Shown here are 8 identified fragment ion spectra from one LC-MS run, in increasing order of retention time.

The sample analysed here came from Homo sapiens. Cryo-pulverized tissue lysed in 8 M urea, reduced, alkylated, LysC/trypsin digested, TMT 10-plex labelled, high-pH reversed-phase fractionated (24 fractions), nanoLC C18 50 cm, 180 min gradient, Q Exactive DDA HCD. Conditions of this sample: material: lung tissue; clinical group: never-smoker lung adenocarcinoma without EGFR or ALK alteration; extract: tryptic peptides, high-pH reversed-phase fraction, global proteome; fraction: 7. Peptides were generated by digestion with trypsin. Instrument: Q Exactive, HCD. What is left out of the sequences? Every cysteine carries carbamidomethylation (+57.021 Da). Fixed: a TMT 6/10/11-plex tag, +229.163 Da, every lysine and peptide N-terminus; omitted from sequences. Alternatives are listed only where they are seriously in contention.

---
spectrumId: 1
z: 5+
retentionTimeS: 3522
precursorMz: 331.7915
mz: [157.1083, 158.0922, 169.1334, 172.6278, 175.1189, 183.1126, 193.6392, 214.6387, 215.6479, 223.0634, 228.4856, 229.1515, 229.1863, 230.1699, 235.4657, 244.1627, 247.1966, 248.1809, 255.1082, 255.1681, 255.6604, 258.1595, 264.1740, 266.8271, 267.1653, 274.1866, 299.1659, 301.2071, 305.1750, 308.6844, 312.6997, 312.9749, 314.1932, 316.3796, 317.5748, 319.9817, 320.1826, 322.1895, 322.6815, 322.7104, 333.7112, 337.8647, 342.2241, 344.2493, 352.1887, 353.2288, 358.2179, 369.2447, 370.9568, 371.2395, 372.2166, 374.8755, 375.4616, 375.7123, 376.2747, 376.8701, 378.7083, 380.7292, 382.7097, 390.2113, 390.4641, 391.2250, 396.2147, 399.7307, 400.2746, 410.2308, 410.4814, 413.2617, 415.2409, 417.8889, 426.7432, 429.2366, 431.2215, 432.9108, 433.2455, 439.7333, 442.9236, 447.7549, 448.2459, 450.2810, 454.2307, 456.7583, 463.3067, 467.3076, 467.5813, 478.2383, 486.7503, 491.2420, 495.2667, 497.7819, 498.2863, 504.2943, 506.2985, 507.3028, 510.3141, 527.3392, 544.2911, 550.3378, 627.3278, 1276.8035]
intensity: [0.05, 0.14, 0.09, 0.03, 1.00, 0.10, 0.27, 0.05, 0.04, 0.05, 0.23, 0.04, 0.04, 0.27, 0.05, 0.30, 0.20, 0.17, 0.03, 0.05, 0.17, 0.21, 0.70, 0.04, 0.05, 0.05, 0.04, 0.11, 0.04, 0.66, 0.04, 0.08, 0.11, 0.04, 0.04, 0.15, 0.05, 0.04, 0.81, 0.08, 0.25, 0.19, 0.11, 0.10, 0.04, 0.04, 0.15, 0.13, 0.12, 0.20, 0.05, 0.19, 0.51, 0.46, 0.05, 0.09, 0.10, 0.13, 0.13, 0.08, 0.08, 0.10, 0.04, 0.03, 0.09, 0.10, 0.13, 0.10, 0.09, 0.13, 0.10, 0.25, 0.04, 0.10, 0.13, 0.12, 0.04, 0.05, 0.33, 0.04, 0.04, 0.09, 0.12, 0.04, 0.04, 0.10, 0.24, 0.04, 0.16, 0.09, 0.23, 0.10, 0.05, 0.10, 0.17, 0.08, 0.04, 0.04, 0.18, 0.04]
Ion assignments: 157.1083 y1-H2O, 158.0922 y1-NH3, 175.1189 y1, 193.6392 b1(2+), 215.6479 y3(2+), 228.4856 y5(3+), 230.1699 cleaved tag, 255.6604 y4-NH3(2+), 258.1595 b2(2+), 264.1740 y4(2+), 266.8271 y6(3+), 314.1932 y2-NH3, 322.6815 b3(2+), 333.7112 y5-NH3(2+), 337.8647 y8(3+), 342.2241 y5(2+), 353.2288 internal-RPV, 372.2166 b4(2+), 376.8701 b7(3+), 391.2250 y6-NH3(2+), 413.2617 y3-NH3, 429.2366 b5(2+), 447.7549 y7-H2O(2+), 448.2459 y7-NH3(2+), 456.7583 y7(2+), 478.2383 b6-NH3(2+), 486.7503 b6(2+), 497.7819 y8-NH3(2+), 498.2863 b2-NH3, 506.2985 y8(2+), 510.3141 y4-NH3, 527.3392 y4, 627.3278 b3-NH3
Peptide candidates:
- REEVNDRPVRR (0.99)
Precursor error: -0.9 ppm
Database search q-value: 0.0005
Observed mass: 1653.921 Da

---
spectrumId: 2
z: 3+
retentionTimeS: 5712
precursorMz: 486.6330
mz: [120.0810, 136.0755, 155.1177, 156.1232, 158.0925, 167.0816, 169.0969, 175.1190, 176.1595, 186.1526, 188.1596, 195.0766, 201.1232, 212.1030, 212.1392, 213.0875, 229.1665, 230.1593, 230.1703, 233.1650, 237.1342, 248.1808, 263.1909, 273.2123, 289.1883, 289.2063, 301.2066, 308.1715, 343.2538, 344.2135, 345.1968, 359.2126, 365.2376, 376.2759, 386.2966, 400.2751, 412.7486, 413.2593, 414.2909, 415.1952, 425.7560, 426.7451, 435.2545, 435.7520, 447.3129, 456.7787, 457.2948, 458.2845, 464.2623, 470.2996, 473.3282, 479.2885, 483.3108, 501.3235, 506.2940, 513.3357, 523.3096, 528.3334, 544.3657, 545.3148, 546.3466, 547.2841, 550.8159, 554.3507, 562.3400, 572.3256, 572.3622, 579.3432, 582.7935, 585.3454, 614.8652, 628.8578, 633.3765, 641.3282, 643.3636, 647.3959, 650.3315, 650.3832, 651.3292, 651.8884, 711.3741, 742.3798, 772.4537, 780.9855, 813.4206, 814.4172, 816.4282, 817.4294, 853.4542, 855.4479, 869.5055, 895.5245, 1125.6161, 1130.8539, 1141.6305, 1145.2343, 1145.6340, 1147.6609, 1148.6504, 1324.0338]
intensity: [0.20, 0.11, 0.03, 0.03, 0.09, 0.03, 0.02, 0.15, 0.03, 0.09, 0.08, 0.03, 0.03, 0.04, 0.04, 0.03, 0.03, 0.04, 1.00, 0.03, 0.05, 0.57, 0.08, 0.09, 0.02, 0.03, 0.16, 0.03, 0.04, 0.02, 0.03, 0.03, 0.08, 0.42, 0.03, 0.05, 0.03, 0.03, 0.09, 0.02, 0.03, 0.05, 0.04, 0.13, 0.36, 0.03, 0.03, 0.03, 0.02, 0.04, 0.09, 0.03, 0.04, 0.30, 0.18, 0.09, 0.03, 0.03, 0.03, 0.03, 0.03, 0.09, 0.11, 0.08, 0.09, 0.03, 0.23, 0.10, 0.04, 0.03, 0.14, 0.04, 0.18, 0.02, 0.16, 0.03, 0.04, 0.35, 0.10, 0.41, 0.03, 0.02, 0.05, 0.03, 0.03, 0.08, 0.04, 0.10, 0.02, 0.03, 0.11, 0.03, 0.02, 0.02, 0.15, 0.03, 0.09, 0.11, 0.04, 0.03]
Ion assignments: 230.1703 cleaved tag, 273.2123 a1, 301.2066 b1, 376.2759 y1, 386.2966 a2, 413.2593 b6(2+), 414.2909 b2, 435.2545 y6-NH3(2+), 447.3129 y2, 473.3282 a3, 479.2885 y7(2+), 483.3108 b3-H2O, 501.3235 b3, 506.2940 b8(2+), 544.3657 a4, 545.3148 y3-NH3, 554.3507 b4-H2O, 562.3400 y3, 572.3622 b4, 579.3432 y9(2+), 633.3765 y4, 772.4537 y5-NH3, 869.5055 y6-NH3
Peptide candidates:
- ALSAPRADAK (0.99)
Precursor error: +0.3 ppm
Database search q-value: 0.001
Observed mass: 1456.877 Da

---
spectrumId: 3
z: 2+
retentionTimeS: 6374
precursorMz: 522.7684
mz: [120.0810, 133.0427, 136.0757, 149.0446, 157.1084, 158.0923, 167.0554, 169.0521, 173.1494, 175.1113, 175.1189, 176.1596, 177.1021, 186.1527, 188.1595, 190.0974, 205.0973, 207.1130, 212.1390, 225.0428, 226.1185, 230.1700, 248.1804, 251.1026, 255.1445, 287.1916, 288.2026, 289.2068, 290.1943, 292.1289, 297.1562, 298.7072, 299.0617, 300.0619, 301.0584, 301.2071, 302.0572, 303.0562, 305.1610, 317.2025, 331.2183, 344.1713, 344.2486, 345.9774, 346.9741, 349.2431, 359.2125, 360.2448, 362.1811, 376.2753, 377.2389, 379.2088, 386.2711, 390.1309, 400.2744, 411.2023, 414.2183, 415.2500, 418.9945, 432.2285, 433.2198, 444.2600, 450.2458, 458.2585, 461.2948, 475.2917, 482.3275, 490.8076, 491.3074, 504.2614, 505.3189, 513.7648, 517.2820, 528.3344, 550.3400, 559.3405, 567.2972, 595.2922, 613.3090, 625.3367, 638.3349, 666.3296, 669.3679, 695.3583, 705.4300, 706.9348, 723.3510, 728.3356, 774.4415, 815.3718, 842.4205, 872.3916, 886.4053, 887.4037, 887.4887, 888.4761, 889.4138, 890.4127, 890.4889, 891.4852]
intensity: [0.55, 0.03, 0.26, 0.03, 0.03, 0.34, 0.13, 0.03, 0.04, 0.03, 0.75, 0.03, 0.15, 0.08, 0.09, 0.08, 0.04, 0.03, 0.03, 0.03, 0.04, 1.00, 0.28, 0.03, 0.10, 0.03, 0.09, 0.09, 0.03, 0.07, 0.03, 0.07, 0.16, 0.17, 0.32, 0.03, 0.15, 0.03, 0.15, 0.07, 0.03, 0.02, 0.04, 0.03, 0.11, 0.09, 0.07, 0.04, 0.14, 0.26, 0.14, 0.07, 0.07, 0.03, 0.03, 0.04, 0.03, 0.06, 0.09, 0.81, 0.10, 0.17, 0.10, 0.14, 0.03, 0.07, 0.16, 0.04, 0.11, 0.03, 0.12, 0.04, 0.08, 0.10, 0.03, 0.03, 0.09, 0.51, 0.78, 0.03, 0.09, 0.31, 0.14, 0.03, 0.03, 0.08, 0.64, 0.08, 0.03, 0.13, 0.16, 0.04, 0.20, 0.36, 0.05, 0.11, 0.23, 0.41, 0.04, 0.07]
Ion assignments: 120.0810 imm. F, 136.0757 imm. Y, 157.1084 y1-H2O, 158.0923 y1-NH3, 175.1189 y1, 177.1021 internal-GF-CO, 205.0973 internal-GF, 230.1700 cleaved tag, 289.2068 a1, 292.1289 internal-YAG, 305.1610 y2-NH3, 317.2025 b1, 362.1811 y3-NH3, 379.2088 y3, 414.2183 b2-H2O, 432.2285 b2, 433.2198 y4-NH3, 450.2458 y4, 513.7648 parent-H2O(2+), 567.2972 a3, 595.2922 b3, 613.3090 y5, 638.3349 a4, 666.3296 b4, 695.3583 a5, 723.3510 b5, 728.3356 y6
Peptide candidates:
- SDYAGFR (0.99)
Precursor error: -1.6 ppm
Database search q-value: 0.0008
Observed mass: 1043.522 Da

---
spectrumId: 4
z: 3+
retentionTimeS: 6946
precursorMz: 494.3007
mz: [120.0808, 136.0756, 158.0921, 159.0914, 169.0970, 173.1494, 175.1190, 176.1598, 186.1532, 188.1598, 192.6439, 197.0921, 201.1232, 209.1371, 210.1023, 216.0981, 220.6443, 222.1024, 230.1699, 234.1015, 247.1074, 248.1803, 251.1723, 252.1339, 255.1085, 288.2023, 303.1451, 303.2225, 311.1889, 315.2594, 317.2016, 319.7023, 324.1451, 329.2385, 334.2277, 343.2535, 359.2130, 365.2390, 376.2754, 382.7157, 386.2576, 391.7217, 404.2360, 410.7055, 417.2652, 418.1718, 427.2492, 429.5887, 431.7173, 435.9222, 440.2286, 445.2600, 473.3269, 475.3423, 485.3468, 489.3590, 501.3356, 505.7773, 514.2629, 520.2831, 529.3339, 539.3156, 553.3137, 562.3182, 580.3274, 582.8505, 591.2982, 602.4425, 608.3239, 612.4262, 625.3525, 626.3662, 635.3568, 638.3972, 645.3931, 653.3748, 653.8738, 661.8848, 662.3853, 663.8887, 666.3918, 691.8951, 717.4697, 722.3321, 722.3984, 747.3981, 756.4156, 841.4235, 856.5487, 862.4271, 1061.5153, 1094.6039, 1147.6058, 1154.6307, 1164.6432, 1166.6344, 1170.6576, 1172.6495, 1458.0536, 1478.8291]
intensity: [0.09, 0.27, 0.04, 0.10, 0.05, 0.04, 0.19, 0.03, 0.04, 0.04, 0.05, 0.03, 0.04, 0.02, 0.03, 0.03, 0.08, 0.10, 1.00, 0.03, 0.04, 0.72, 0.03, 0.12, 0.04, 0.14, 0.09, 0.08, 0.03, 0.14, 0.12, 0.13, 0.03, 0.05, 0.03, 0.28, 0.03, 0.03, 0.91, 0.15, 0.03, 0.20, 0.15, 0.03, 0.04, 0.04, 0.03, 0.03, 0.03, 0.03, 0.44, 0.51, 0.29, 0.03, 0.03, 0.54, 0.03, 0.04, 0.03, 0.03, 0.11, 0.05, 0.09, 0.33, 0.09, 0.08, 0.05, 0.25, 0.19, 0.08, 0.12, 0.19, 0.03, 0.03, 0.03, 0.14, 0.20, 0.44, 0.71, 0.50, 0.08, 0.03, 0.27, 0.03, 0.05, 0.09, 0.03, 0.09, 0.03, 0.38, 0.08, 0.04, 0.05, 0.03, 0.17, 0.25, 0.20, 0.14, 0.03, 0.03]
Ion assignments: 136.0756 imm. Y, 230.1699 cleaved tag, 317.2016 b1, 376.2754 y1, 382.7157 b4(2+), 417.2652 a2, 427.2492 b2-H2O, 431.7173 b5-NH3(2+), 440.2286 b5(2+), 445.2600 b2, 489.3590 y2, 553.3137 b7(2+), 580.3274 a3, 582.8505 y7(2+), 591.2982 b3-NH3, 602.4425 y3, 608.3239 b3, 717.4697 y4, 747.3981 b4-NH3, 856.5487 y5-NH3, 862.4271 b5-NH3
Peptide candidates:
- SQYRDLLK (0.99)
Precursor error: -0.8 ppm
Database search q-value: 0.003
Observed mass: 1479.880 Da

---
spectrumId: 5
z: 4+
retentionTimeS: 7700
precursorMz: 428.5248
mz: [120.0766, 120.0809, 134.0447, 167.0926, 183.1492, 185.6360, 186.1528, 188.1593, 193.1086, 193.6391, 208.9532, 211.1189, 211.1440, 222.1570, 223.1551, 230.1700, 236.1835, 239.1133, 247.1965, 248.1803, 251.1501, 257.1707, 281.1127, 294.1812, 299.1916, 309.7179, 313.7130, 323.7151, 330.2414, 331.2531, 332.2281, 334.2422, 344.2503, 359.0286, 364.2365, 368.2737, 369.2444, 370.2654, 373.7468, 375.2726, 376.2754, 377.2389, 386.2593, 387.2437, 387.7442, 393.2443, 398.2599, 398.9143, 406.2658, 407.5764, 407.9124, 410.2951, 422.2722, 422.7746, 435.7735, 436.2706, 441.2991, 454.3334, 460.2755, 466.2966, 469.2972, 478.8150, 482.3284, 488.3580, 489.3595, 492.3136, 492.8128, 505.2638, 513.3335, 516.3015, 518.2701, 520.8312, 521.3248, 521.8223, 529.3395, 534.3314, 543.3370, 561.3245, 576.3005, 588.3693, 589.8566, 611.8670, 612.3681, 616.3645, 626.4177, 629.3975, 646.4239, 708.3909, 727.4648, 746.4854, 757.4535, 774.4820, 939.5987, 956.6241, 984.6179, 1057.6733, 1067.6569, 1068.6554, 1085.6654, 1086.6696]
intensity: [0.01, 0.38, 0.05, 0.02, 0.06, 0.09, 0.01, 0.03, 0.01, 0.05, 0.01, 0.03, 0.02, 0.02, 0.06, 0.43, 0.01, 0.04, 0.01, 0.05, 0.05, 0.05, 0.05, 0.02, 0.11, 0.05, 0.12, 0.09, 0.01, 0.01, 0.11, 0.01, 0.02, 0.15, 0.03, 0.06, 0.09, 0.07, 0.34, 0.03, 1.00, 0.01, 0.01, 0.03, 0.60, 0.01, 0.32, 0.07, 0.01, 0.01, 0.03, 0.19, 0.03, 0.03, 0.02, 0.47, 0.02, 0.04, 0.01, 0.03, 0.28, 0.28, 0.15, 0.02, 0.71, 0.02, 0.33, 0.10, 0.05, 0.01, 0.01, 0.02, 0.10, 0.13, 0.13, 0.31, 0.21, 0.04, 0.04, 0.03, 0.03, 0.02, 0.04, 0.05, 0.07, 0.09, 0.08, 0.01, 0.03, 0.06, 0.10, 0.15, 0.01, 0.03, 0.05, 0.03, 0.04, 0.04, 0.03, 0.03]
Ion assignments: 120.0809 imm. F, 183.1492 internal-PL-CO, 193.6391 b1(2+), 211.1189 internal-TH-CO, 211.1440 internal-PL, 223.1551 internal-HL-CO, 230.1700 cleaved tag, 239.1133 internal-TH, 251.1501 internal-HL, 313.7130 y3(2+), 323.7151 b3(2+), 364.2365 y4(2+), 376.2754 y1, 387.7442 b4(2+), 436.2706 b5(2+), 482.3284 b2-NH3, 489.3595 y2, 492.8128 b6(2+), 534.3314 b7-H2O(2+), 543.3370 b7(2+), 611.8670 b8(2+), 626.4177 y3, 629.3975 b3-NH3, 646.4239 b3, 727.4648 y4, 746.4854 a4, 757.4535 b4-NH3, 774.4820 b4, 956.6241 a6, 984.6179 b6, 1057.6733 a7, 1067.6569 b7-H2O, 1068.6554 b7-H2O 13C, 1085.6654 b7, 1086.6696 b7 13C
Peptide candidates:
- RLFQPLTHLK (0.99)
Precursor error: -0.6 ppm
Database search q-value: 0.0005
Observed mass: 1710.070 Da

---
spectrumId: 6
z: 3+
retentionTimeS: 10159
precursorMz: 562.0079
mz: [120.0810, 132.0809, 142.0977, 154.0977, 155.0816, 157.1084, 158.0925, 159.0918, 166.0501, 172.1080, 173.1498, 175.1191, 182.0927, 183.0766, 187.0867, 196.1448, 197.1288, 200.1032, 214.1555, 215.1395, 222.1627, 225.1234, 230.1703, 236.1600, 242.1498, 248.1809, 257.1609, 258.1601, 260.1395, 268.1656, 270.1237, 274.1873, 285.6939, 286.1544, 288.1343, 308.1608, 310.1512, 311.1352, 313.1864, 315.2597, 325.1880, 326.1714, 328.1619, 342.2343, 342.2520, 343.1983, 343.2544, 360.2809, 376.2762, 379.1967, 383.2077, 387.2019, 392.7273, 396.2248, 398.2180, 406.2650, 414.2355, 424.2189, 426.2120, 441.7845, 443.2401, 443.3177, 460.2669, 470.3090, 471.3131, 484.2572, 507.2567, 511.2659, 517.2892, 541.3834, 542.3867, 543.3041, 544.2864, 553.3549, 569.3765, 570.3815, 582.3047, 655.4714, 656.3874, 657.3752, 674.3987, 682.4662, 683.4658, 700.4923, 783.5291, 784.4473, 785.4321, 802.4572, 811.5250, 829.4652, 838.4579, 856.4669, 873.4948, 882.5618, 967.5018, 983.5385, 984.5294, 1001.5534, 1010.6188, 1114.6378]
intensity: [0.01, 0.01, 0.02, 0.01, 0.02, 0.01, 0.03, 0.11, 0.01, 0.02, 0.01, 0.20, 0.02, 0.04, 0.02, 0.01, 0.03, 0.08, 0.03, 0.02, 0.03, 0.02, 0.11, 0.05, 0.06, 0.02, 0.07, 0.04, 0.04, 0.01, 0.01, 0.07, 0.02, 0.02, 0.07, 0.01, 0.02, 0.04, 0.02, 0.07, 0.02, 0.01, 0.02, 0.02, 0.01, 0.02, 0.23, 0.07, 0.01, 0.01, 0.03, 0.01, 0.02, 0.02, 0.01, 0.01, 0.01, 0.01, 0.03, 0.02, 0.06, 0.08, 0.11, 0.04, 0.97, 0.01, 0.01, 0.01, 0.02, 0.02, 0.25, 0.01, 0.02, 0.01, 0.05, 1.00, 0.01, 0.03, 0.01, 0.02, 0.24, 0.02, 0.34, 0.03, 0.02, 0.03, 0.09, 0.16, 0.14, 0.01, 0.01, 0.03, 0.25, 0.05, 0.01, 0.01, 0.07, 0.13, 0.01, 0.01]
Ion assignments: 157.1084 y1-H2O, 158.0925 y1-NH3, 159.0918 imm. W, 172.1080 internal-QA-CO, 175.1191 y1, 197.1288 internal-LT-H2O, 200.1032 internal-QA, 214.1555 internal-LQ-CO, 215.1395 internal-LT, 230.1703 cleaved tag, 242.1498 internal-LQ, 257.1609 y2-NH3, 258.1601 internal-WV-CO, 260.1395 internal-TW-CO, 270.1237 internal-TW-H2O, 274.1873 y2, 286.1544 internal-WV, 288.1343 internal-TW, 313.1864 internal-LQA, 315.2597 a1, 325.1880 internal-QLT-H2O, 328.1619 internal-QAQ, 343.1983 internal-QLT, 343.2544 b1, 387.2019 internal-TWV, 392.7273 y6-H2O(2+), 414.2355 internal-AQLT, 443.2401 y3-NH3, 443.3177 a2, 460.2669 y3, 471.3131 b2, 542.3867 a3, 543.3041 y4-H2O, 544.2864 y4-NH3, 553.3549 b3-NH3, 570.3815 b3, 655.4714 a4, 656.3874 y5-H2O, 657.3752 y5-NH3, 674.3987 y5, 683.4658 b4, 783.5291 a5, 784.4473 y6-H2O, 785.4321 y6-NH3, 802.4572 y6, 811.5250 b5, 856.4669 y7-NH3, 873.4948 y7, 882.5618 b6, 983.5385 y8-H2O, 984.5294 y8-NH3, 1001.5534 y8, 1010.6188 b7, 1114.6378 y9
Peptide candidates:
- LQVLQAQLTWVR (0.99)
Precursor error: -0.9 ppm
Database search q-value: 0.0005
Observed mass: 1683.002 Da

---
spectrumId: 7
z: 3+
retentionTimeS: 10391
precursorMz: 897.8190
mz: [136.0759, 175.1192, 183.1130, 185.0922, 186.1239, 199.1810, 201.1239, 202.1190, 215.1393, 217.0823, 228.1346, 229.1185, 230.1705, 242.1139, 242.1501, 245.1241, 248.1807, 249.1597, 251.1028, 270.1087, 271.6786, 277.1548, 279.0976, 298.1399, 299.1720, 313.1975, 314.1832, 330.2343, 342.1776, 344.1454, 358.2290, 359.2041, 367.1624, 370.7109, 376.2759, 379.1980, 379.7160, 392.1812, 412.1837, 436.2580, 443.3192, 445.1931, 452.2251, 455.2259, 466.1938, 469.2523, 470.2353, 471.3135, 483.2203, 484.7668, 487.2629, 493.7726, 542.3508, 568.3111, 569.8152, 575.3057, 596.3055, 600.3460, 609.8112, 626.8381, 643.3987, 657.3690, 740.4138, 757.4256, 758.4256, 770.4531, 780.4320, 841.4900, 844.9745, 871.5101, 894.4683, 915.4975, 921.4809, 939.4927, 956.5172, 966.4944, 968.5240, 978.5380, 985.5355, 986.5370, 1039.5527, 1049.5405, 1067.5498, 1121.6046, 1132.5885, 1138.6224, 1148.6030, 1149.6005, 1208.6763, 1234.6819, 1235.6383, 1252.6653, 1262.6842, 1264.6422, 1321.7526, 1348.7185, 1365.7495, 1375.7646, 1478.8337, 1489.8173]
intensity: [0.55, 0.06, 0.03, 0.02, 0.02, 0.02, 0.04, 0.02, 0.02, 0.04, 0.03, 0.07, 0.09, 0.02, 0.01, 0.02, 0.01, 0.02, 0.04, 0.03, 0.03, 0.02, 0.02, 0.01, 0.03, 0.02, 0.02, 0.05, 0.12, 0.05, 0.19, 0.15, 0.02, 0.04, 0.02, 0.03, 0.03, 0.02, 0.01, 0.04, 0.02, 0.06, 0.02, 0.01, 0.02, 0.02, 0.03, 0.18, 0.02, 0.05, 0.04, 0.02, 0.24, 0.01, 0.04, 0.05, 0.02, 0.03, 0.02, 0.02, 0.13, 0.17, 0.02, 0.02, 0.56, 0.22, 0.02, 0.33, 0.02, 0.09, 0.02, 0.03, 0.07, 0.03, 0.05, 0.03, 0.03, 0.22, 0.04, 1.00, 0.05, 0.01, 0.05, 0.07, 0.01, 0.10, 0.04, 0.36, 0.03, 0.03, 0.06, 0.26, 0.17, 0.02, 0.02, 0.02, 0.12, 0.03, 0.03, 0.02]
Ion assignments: 136.0759 imm. Y, 175.1192 y1, 185.0922 internal-PS, 201.1239 internal-DI-CO, 217.0823 internal-TD, 228.1346 internal-IN, 229.1185 internal-DI, 230.1705 cleaved tag, 242.1501 internal-LQ, 245.1241 y2-NH3, 249.1597 internal-YL-CO, 251.1028 internal-DY-CO, 277.1548 internal-YL, 279.0976 internal-DY, 299.1720 internal-GLQ, 330.2343 a1, 342.1776 y3-NH3, 344.1454 internal-DID, 358.2290 b1, 359.2041 y3, 392.1812 internal-IDY, 443.3192 a2, 445.1931 internal-TDID, 469.2523 y4-H2O, 470.2353 y4-NH3, 471.3135 b2, 487.2629 y4, 542.3508 b3, 600.3460 y5, 643.3987 b4, 657.3690 y6, 740.4138 b5-H2O, 758.4256 b5, 770.4531 y7, 841.4900 y8, 871.5101 b6, 939.4927 y9-NH3, 956.5172 y9, 968.5240 b7-H2O, 986.5370 b7, 1039.5527 y10-CH4SO, 1121.6046 a8, 1138.6224 y11-CH4SO, 1149.6005 b8, 1234.6819 a9, 1252.6653 y12-CH4SO, 1262.6842 b9, 1365.7495 y13-CH4SO, 1375.7646 b10, 1478.8337 y14-CH4SO, 1489.8173 b11
Peptide candidates:
- QLATDIDYLINVM(ox)DALGLQPSR (0.90)
Precursor error: +7.4 ppm
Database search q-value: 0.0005
Observed mass: 2690.435 Da

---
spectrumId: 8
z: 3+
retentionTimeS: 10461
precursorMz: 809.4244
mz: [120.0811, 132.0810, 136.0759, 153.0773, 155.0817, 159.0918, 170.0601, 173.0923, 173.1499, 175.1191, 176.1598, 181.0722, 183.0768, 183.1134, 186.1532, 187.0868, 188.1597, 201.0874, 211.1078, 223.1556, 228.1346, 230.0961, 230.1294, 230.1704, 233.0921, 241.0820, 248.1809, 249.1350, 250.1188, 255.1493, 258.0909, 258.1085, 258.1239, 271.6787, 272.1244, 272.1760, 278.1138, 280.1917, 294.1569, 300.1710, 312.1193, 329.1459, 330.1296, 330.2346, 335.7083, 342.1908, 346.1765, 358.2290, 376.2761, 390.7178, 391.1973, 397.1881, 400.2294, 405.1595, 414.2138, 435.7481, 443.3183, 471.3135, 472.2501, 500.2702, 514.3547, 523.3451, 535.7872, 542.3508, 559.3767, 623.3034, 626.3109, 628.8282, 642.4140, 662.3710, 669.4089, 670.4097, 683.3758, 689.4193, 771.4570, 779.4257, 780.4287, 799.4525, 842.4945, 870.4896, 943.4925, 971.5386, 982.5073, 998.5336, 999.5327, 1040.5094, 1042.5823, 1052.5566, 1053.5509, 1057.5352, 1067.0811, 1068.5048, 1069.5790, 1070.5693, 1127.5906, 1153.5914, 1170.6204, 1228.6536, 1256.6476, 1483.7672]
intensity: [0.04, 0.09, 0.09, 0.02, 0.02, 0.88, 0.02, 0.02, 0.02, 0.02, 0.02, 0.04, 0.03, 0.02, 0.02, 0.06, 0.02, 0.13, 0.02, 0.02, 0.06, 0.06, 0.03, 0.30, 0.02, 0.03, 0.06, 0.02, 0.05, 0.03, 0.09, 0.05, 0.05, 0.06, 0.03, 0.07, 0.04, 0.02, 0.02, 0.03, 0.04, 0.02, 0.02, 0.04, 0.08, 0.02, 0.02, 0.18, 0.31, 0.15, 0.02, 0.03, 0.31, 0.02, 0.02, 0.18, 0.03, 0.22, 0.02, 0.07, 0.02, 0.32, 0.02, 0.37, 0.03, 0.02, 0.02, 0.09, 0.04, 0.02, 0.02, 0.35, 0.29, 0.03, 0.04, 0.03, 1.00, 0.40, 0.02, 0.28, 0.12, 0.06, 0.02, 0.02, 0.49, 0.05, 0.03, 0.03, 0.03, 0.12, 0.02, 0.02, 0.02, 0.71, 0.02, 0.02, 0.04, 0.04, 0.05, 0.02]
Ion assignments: 120.0811 imm. F, 136.0759 imm. Y, 159.0918 imm. W, 173.0923 internal-EA-CO, 183.0768 internal-EA-H2O, 201.0874 internal-EA, 228.1346 internal-LN, 230.0961 internal-PC-CO, 230.1294 internal-AW-CO, 230.1704 cleaved tag, 250.1188 internal-NY-CO, 258.0909 internal-PC, 258.1085 internal-QE, 258.1239 internal-AW, 272.1244 internal-AEA, 272.1760 internal-WL-CO, 278.1138 internal-NY, 300.1710 internal-WL, 312.1193 internal-EAE-H2O, 329.1459 internal-AQE, 330.1296 internal-EAE, 330.2346 a1, 342.1908 y3(2+), 358.2290 b1, 376.2761 y1, 390.7178 y4(2+), 391.1973 internal-LNY, 405.1595 internal-PCF, 414.2138 internal-WLN, 443.3183 a2, 471.3135 b2, 472.2501 y5(2+), 514.3547 a3, 523.3451 y2, 542.3508 b3, 642.4140 a4, 670.4097 b4, 683.3758 y3, 771.4570 a5, 780.4287 y4, 799.4525 b5, 842.4945 a6, 870.4896 b6, 943.4925 y5, 971.5386 a7, 982.5073 b7-NH3, 999.5327 b7, 1040.5094 y6-NH3, 1052.5566 b8-H2O, 1053.5509 b8-NH3, 1057.5352 y6, 1070.5693 b8, 1153.5914 y7-NH3, 1170.6204 y7, 1228.6536 a9, 1256.6476 b9, 1483.7672 b11
Peptide candidates:
- QLAQEAEAWLNYPCFK (0.99)
Precursor error: +0.3 ppm
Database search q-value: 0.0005
Observed mass: 2425.251 Da